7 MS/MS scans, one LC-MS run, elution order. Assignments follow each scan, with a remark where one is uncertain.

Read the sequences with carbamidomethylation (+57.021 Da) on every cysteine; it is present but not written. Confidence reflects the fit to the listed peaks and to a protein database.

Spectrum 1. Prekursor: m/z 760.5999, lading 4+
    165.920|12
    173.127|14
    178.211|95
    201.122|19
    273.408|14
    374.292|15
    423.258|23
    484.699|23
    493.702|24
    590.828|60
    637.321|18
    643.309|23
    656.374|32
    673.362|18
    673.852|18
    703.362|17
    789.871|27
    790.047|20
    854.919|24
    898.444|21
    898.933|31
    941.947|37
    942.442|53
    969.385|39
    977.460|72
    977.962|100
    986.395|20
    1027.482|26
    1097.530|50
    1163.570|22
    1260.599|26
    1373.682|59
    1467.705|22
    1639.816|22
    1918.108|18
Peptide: QTMSHDSQAVASSLQSCFSHLMK(gg)SEK at M+1
Match confidence: long shot, 30%
Next best: QTMSHDSQAVASSLQSCFSHLMKSEK(gg) at M+1 (long shot, 25%); other (toss-up, 45%)
Fragment ions under the best match: 854.919 is y13(2+) | 898.444 is y14(2+) | 941.947 is y15(2+) | 977.460 is y16(2+) | 986.395 is b9 | 493.702 is b9(2+) | 789.871 is y12-NH3(2+) | 969.385 is b9-NH3 | 484.699 is b9-H2O(2+) | 942.442 is y15(2+)+i | 977.962 is y16(2+)+i

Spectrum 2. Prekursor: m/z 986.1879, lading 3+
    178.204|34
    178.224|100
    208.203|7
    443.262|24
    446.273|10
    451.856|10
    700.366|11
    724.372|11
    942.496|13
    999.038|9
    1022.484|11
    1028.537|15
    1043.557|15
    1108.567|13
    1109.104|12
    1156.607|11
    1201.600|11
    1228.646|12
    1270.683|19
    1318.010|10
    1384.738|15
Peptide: SGLNQGAISTLQSSDILNLTK(gg)EQPQAK at M+1
Match confidence: toss-up, 60%
Next best: other (toss-up, 40%)
Fragment ions: 443.262 is y4 | 700.366 is y6 | 942.496 is y7 | 1043.557 is y8 | 1270.683 is y10 | 1228.646 is y22(2+) | 724.372 is b8-NH3

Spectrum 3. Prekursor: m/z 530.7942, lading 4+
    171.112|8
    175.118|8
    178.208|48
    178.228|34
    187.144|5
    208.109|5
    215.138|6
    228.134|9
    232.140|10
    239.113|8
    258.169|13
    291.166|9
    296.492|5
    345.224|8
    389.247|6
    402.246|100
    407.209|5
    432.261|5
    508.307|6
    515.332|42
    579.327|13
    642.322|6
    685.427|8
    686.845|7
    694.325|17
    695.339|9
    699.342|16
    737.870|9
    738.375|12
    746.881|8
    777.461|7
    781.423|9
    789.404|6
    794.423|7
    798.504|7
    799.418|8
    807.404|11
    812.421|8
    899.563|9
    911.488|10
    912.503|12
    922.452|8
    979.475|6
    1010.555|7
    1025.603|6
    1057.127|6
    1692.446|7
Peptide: KFMGTELN(deam)GK(gg)TLGILGLGR
Match confidence: very likely, 90%
Modified residues: deamidation on N8 and a diglycine remnant of ubiquitin on K10
Calculated monoisotopic mass: 2119.1460 Da
Cleavages seen: 13 of 18
Protein match: D-3-phosphoglycerate dehydrogenase (PHGDH, O43175)
Fragment ions: 175.118 is y1 | 232.140 is y2 | 345.224 is y3 | 402.246 is y4 | 515.332 is y5 | 258.169 is y5(2+) | 685.427 is y7 | 899.563 is y9 | 407.209 is b3 | 694.325 is b6 | 807.404 is b7 | 922.452 is b8 | 979.475 is b9 | 746.881 is b13(2+) | 789.404 is b7-H2O | 737.870 is b13-H2O(2+) | 738.375 is b13-NH3(2+) | 794.423 is b14-H2O(2+) | 171.112 is internal LG | 187.144 is internal TL-CO | 215.138 is internal TL | 228.134 is internal GLG

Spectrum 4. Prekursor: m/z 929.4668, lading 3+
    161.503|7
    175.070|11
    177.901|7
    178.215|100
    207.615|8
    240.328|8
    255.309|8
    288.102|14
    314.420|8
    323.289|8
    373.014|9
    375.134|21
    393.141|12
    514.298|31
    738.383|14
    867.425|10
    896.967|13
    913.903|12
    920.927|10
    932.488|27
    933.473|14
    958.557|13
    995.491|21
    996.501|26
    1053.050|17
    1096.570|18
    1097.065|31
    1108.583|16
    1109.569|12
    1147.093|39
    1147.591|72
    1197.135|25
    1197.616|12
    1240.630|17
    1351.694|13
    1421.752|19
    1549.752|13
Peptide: SSMSVTSLEAELQAK(gg)IQESHPELR at M+2
Match confidence: near certain, 98%
Modified residues: a diglycine remnant of ubiquitin on K15
Calculated monoisotopic mass: 2783.3760 Da
Cleavages seen: 12 of 23
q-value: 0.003
Protein match: Sideroflexin-1 (SFXN1, Q9H9B4)
Fragment ions: 514.298 is y4 | 738.383 is y6 | 867.425 is y7 | 995.491 is y8 | 1108.583 is y9 | 1421.752 is y11 | 996.501 is y16(2+) | 1053.050 is y17(2+) | 1096.570 is y18(2+) | 1147.093 is y19(2+) | 175.070 is b2 | 393.141 is b4 | 288.102 is b3-H2O | 375.134 is b4-H2O | 1097.065 is y18(2+)+i | 1147.591 is y19(2+)+i

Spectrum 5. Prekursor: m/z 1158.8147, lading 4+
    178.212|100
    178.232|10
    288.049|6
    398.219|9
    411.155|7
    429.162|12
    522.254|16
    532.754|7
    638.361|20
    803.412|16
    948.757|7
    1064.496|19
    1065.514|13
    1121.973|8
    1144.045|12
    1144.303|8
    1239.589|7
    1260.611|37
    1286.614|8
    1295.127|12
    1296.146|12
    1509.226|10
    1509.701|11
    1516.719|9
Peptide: ERPAAIPIEIK(gg)SIDDTSNFDDFPESDILQPVPNTTEPDYK at M+1
Match confidence: toss-up, 60%
Next best: other (toss-up, 40%)
Fragment ions: 522.254 is y4 | 1064.496 is y9 | 532.754 is y9(2+) | 1260.611 is y11 | 638.361 is b6 | 1295.127 is b22(2+) | 1509.226 is b26(2+) | 1144.045 is y20-H2O(2+) | 1286.614 is b22-NH3(2+) | 429.162 is internal PESD

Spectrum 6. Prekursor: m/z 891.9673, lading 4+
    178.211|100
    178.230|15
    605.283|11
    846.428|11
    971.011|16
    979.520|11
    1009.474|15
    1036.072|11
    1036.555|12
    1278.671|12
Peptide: VK(gg)APSGLQGPPQAHQFISLLLEEYGALCQAAR at M+1
Match confidence: toss-up, 60%
Next best: other (toss-up, 40%)
Fragment ions: 605.283 is y5 | 846.428 is y8 | 979.520 is b18(2+) | 1036.072 is b19(2+) | 971.011 is b18-NH3(2+)

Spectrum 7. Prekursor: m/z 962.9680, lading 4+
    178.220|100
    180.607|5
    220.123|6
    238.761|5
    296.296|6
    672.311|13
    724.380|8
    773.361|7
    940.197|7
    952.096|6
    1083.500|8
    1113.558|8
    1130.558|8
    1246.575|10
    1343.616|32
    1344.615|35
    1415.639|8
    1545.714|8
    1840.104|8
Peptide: MK(gg)IFVGNVDGADTTPEELAALFAPYGTVMSCAVMK at M+1
Match confidence: toss-up, 60%
Next best: other (toss-up, 40%)
Fragment ions: 1083.500 is y10 | 1246.575 is y11 | 1343.616 is y12 | 672.311 is y12(2+) | 1344.615 is b12-NH3 | 1545.714 is b14-H2O | 773.361 is b14-H2O(2+)

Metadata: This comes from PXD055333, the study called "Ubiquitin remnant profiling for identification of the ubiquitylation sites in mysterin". The sample was prepared from Homo sapiens. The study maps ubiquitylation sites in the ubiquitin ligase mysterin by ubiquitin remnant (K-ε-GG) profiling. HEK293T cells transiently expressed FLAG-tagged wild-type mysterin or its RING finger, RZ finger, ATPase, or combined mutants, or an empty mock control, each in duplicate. Sample conditions: strain: HEK293T; material: cells; genotype: mysterin RING finger mutant (H4014N) overexpression; extract: K-ε-GG ubiquitin remnant peptide enrichment. Enzymatic digestion was performed using trypsin. Acquisition: HCD on Orbitrap Fusion Lumos.